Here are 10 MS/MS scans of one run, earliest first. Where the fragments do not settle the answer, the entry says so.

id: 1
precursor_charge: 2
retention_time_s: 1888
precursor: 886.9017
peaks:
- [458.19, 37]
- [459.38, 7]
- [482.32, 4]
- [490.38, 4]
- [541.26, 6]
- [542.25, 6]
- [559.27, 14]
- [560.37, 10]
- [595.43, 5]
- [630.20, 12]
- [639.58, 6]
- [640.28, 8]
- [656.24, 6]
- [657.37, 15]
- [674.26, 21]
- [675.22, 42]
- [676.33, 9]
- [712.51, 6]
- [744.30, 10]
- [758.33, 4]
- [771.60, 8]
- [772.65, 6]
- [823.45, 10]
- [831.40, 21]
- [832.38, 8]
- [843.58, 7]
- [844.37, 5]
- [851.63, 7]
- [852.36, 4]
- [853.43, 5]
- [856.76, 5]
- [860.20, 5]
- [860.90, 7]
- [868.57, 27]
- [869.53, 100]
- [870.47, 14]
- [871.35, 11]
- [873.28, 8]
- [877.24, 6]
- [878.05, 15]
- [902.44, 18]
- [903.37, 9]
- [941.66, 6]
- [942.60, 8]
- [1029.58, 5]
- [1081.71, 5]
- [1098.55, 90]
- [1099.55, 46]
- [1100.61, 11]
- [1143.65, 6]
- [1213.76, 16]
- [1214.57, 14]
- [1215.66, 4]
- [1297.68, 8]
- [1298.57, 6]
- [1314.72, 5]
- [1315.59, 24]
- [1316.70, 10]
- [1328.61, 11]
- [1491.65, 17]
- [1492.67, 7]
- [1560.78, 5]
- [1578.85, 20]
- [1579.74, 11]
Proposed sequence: GHSYN[Deamidated]DPVASNATPEGR
P(correct): 98%
Elemental formula: C73H109N23O29
Error: +7.2 ppm
Intensity explained: 57%
Assignments:
mz,ion
458.19,y4
459.38,y4 13C
541.26,y5-H2O
559.27,y5
630.20,y6
657.37,b6-H2O
675.22,b6
676.33,b6 13C
744.30,y7 or a7
771.60,b15++
831.40,y8
832.38,y8 13C
853.43,b8-H2O
878.05,p-H2O++
902.44,y9
903.37,y9 13C
1098.55,y11
1099.55,y11 13C
1213.76,y12
1297.68,b13-H2O
1315.59,b13
1316.70,b13 13C
1328.61,y13
1491.65,y14
1492.67,y14 13C
1560.78,y15-H2O
1578.85,y15
1579.74,y15 13C

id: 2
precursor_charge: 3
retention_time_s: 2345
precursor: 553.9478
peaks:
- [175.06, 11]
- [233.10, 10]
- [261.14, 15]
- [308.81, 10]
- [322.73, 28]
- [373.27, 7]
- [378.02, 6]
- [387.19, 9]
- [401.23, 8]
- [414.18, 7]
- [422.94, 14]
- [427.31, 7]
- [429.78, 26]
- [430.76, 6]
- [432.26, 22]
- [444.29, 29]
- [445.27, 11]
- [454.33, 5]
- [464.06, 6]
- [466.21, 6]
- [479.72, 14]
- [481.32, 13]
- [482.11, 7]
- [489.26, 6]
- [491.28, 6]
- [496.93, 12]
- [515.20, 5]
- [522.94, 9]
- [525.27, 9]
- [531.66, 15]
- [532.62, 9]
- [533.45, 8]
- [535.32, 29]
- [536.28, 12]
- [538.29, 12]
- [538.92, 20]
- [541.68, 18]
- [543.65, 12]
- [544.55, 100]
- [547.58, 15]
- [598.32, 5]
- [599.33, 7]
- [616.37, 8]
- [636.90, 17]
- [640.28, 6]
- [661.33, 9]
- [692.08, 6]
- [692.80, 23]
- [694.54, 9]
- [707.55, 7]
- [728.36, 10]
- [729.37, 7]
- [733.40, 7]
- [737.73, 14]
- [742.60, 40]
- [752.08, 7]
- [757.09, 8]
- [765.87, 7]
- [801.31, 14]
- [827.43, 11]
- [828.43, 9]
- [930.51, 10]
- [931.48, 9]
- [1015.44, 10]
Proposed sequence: RDDAGGNDVDSLLRR at M+1
P(correct): 99%
Elemental formula: C65H111N25O26
Intensity explained: 40%
Taxon: Acidithiobacillus caldus
Assignments:
mz,ion
175.06,y1
322.73,y5++
387.19,b3
401.23,b8++ or y11+++
427.31,y3-NH3
429.78,y7++
444.29,y3
445.27,y3 13C
515.20,b5
544.55,y9++
599.33,b12-H2O++
636.90,y12++
694.54,y13++
742.60,b14++
752.08,y14++
801.31,b8
1015.44,b10

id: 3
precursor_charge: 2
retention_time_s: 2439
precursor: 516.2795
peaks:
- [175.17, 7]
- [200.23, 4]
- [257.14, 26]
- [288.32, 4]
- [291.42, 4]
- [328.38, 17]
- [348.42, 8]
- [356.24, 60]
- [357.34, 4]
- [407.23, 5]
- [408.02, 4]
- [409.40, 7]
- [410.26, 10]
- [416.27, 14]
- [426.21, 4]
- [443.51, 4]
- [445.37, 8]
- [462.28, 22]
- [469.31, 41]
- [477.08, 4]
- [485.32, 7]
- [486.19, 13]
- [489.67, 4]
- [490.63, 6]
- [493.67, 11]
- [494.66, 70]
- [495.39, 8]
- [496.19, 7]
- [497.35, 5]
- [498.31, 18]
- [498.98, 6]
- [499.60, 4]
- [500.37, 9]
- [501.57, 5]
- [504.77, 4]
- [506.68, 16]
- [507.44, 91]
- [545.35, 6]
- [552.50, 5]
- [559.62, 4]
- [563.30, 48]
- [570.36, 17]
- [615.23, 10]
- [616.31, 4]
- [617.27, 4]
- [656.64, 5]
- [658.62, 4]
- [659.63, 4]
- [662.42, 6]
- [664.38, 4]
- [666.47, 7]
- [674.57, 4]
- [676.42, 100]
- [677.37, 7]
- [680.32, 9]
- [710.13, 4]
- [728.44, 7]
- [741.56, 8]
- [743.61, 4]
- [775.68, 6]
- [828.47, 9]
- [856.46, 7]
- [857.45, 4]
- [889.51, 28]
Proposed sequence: [Carbamyl]-VGGVLTNGSGK
P(correct): 90%
Elemental formula: C42H74N14O16
Error: +3.6 ppm
Intensity explained: 56%
Taxon: Acidithiobacillus caldus
Assignments:
mz,ion
200.23,b2
257.14,b3
356.24,b4
357.34,b4 13C
445.37,y10++
462.28,y5
469.31,b5
507.44,p-H2O++
545.35,y6-H2O
563.30,y6
570.36,b6
666.47,b7-H2O
676.42,y7
677.37,y7 13C
741.56,b8
828.47,b9
889.51,y10

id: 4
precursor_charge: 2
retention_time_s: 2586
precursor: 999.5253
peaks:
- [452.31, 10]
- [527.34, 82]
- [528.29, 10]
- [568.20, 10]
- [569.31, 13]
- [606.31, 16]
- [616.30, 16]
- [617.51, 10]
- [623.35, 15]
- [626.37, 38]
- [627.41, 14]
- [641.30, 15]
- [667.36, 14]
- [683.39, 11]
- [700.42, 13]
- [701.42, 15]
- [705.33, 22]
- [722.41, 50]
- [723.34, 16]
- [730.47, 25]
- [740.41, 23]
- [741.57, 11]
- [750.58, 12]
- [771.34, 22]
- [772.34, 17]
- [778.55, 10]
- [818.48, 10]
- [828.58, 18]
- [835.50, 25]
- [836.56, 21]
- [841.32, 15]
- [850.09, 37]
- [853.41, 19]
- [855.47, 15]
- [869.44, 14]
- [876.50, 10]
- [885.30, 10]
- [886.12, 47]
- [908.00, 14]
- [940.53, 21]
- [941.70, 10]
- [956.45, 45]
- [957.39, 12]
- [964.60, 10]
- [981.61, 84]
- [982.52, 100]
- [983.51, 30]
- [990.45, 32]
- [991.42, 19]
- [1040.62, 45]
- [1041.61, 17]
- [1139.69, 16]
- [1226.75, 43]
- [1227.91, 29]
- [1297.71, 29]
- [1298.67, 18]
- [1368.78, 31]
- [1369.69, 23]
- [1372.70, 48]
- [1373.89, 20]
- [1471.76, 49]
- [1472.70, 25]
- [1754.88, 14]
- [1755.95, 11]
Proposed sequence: ALDQAMAASVGKNN[Deamidated]VPVSPK
P(correct): 80%
Other candidates: ALDQAMAASVGKN[Deamidated]NVPVSPK 20%
Assignments for the first candidate:
mz,ion
527.34,y5
528.29,y5 13C
626.37,y6
627.41,y6 13C
683.39,b7-H2O
701.42,b7
750.58,y15++
841.32,b9-H2O
850.09,y17++
855.47,y8
940.53,b10-H2O
941.70,b10-H2O 13C
990.45,p-H2O++
1040.62,y10
1041.61,y10 13C
1139.69,y11
1226.75,y12
1227.91,y12 13C
1297.71,y13
1298.67,y13 13C
1368.78,y14
1369.69,y14 13C
1372.70,b14
1373.89,b14 13C
1471.76,b15
1472.70,b15 13C
1754.88,b18
1755.95,b18 13C

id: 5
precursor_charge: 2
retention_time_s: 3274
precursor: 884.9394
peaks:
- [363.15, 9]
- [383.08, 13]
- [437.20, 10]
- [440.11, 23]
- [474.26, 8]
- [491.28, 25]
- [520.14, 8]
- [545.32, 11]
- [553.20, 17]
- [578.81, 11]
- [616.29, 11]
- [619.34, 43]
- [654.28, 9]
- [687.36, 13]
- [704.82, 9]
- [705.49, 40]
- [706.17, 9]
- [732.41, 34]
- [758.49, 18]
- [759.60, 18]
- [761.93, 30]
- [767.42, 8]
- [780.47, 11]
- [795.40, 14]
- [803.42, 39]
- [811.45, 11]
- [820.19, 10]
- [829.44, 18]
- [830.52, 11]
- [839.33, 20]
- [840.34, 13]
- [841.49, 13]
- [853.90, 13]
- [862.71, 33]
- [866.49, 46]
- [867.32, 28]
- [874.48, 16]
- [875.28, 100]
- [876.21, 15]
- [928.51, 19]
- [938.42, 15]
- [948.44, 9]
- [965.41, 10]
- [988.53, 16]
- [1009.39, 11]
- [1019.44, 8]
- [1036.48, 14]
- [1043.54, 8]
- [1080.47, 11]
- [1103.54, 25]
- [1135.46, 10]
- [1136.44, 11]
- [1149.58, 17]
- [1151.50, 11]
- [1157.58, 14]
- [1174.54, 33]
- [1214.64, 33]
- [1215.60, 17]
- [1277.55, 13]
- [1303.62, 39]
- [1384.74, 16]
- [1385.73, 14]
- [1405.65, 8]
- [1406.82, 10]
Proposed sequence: FFGIEADNAALQQSTR at M+1
P(correct): 99%
Elemental formula: C77H118N22O26
Intensity explained: 43%
Assignments:
mz,ion
363.15,y3
437.20,a4
474.26,y4-NH3
491.28,y4
619.34,y5
732.41,y6
780.47,b7
803.42,y7
874.48,y8
875.28,p-H2O++
948.44,b9-NH3
965.41,b9
988.53,y9
1019.44,b10-NH3
1036.48,b10
1103.54,y10
1149.58,b11
1157.58,y11-NH3
1174.54,y11
1277.55,b12
1303.62,y12
1405.65,b13

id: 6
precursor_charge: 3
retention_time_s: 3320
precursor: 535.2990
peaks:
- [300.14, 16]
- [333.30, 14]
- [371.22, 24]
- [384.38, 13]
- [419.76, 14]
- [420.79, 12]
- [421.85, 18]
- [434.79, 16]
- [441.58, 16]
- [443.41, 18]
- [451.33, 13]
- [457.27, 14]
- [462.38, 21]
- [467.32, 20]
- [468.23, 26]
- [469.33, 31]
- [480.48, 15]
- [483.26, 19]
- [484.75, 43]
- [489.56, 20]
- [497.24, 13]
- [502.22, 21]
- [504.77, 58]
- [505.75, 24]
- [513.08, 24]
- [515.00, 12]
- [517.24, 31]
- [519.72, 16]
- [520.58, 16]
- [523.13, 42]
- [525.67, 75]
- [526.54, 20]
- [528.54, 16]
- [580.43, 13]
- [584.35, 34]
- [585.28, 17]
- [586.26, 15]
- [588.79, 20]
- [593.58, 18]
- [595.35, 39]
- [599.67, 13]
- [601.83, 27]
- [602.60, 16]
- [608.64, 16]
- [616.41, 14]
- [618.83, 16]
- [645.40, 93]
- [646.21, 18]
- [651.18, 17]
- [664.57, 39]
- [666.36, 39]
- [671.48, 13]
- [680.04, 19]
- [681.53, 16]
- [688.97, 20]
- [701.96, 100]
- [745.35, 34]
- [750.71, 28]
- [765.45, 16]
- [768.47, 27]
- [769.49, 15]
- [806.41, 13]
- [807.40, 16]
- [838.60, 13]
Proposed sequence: LLAEPTAAAVAYGLDK at M+1
P(correct): 90%
Elemental formula: C73H119N17O23
Intensity explained: 20%
Taxon: Acidithiobacillus caldus
Assignments:
mz,ion
384.38,b8++
419.76,b9++
469.33,b10++
504.77,b11++
588.79,y12++
595.35,y5
666.36,y6
671.48,b14++
688.97,y14++
745.35,y15++
765.45,y7
838.60,b9

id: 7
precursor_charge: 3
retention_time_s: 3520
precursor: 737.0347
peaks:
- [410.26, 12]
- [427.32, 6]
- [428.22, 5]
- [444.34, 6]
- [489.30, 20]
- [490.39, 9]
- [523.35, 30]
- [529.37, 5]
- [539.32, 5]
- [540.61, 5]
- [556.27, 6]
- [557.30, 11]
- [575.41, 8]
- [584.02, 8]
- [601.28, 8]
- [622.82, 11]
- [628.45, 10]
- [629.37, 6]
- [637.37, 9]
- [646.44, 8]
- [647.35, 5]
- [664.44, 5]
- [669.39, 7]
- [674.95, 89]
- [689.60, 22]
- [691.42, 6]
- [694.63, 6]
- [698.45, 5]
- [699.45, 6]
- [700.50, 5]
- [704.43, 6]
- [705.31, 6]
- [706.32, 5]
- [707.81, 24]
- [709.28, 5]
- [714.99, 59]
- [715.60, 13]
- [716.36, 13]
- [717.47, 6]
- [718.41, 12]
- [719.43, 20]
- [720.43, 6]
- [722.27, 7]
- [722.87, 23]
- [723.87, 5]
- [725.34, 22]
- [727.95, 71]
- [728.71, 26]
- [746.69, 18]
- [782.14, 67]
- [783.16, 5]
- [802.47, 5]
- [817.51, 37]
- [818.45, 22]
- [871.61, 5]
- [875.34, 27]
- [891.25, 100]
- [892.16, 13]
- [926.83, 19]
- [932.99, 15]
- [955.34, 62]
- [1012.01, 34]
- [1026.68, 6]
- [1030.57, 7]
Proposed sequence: SVLGAFAAN[Deamidated]PTVFHAADGSGYR
P(correct): 90%
Elemental formula: C99H145N27O31
Error: +10.1 ppm
Intensity explained: 47%
Assignments:
mz,ion
410.26,b5-H2O
539.32,y5
557.30,b6-H2O
575.41,b6
628.45,b7-H2O
637.37,y19+++ or y6-NH3
646.44,b7
674.95,y20+++
689.60,y13++
707.81,b14++
725.34,y7
746.69,y14++
782.14,y15++
891.25,y17++
926.83,y18++
955.34,y19++
1012.01,y20++
1030.57,b11

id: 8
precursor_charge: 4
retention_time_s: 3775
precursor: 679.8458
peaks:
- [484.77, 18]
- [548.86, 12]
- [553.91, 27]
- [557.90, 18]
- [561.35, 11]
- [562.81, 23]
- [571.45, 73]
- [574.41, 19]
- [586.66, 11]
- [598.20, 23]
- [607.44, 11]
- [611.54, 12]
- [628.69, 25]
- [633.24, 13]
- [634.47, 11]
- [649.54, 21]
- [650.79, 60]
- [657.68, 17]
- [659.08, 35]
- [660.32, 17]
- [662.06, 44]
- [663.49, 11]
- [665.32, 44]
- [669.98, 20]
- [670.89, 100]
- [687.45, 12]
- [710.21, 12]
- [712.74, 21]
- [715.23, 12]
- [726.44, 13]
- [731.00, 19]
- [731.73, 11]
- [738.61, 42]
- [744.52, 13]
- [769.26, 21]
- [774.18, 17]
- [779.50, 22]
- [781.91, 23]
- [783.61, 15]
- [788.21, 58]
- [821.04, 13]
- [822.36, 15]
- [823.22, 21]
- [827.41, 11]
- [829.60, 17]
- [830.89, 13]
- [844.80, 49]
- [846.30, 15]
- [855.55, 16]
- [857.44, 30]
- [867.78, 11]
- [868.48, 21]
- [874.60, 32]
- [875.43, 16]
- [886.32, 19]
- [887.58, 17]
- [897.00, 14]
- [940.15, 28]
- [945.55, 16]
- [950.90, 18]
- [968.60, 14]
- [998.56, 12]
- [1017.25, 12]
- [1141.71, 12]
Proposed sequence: VIHEFGGDIGETYGVPVEEIQEGIK at M+1
P(correct): 99%
Elemental formula: C122H187N29O41
Intensity explained: 27%
Taxon: Acidithiobacillus caldus
Assignments:
mz,ion
484.77,b9++
571.45,y10++
574.41,y5
649.54,y12++
665.32,b6-H2O
687.45,y6
731.00,y13++
738.61,b14++
788.21,b15++
874.60,y16++
945.55,y8
968.60,b9
1017.25,y19++
1141.71,y10

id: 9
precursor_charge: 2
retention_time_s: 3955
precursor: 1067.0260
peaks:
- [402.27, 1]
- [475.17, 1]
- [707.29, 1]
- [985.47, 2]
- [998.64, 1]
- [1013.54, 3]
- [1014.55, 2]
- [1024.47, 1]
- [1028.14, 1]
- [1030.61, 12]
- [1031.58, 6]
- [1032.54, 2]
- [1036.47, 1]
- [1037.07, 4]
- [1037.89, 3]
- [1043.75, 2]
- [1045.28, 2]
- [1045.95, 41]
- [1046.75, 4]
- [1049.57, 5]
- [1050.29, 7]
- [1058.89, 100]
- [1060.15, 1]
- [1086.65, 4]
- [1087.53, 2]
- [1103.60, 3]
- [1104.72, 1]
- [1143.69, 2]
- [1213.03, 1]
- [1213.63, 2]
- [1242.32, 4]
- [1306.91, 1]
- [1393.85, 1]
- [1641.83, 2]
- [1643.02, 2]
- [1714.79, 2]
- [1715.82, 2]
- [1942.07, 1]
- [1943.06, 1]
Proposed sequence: [Carbamyl]-RYETFSYLPPFSAEQVR
P(correct): 35%
Other candidates: another sequence or form 65%
Assignments:
mz,ion
402.27,y3
1013.54,y9-NH3
1014.55,y9-NH3 13C
1030.61,y9
1031.58,y9 13C
1058.89,p-NH3++
1086.65,b8-NH3
1087.53,b8-NH3 13C
1103.60,b8
1104.72,b8 13C

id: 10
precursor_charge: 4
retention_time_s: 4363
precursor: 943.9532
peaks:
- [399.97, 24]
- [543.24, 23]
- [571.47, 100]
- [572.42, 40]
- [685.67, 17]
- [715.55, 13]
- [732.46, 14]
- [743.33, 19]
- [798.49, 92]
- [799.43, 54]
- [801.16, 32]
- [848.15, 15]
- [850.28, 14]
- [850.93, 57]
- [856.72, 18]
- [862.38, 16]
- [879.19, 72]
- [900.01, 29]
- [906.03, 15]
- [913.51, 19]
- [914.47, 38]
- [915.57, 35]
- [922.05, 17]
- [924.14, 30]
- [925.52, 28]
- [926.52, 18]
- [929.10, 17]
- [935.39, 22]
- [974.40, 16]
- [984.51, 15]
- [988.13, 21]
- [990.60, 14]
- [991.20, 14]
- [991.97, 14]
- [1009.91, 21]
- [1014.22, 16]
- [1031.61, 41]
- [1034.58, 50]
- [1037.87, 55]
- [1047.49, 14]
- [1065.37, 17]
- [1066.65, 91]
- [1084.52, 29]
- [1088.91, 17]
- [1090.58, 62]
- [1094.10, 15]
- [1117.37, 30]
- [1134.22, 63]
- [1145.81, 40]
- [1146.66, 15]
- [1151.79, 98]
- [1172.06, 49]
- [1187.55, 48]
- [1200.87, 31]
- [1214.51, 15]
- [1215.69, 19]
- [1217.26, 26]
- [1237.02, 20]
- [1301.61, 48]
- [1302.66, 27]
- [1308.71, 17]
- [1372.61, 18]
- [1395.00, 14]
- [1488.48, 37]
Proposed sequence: LFLMAGDQKVEHLN[Deamidated]DDFVGGNVASDDADPEHLFR
P(correct): 45%
Other candidates: LFLMAGDQ[Deamidated]KVEHLNDDFVGGNVASDDADPEHLFR 25%; LFLMAGDQKVEHLNDDFVGGN[Deamidated]VASDDADPEHLFR 5%; another sequence or form 25%
Assignments for the first candidate:
mz,ion
399.97,y6++
685.67,b12++
798.49,y6
799.43,y6 13C
801.16,b22+++
900.01,y17++
913.51,y7
914.47,b16++
924.14,y25+++
984.51,y8
988.13,b17++
1037.87,b18++
1088.91,y20++
1090.58,y30+++
1134.22,y31+++
1145.81,y21++
1151.79,b21++
1214.51,y10
1215.69,b11-NH3
1237.02,b23++
1301.61,y11
1302.66,y11 13C
1372.61,y12
1395.00,b26++
1488.48,b28++

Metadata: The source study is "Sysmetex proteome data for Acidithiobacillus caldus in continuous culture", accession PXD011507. The specimen is from Acidithiobacillus caldus. The sample: strain: DSM 8584; genome: GCF_000175575.2; setting: axenic continuous culture, 38 °C; medium: Mackintosh basal salt medium with 5 mM potassium tetrathionate, pH 2.0. The protease here was trypsin. Recorded with CID fragmentation (instrument: LTQ Orbitrap Elite). Expect fragment mass errors of up to 0.5 m/z.